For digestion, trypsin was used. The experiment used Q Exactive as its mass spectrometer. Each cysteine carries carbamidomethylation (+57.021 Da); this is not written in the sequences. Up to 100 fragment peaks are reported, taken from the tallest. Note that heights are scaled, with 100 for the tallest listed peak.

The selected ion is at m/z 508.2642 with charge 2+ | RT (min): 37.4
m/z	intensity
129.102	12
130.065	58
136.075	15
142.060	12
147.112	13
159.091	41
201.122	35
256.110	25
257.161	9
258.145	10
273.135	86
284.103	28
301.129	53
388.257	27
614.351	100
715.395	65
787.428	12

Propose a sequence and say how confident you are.
NWTPELQK - 0.99

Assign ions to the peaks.
129.102 (y1-H2O), 147.112 (y1), 159.091 (imm. W), 257.161 (y2-H2O), 258.145 (y2-NH3), 273.135 (a2), 284.103 (b2-NH3), 301.129 (b2), 388.257 (y3), 614.351 (y5), 715.395 (y6)

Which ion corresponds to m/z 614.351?
The annotation at m/z 614.351 is y5, which stands for the last 5 residues (PELQK), charge 1+.

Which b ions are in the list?
b2.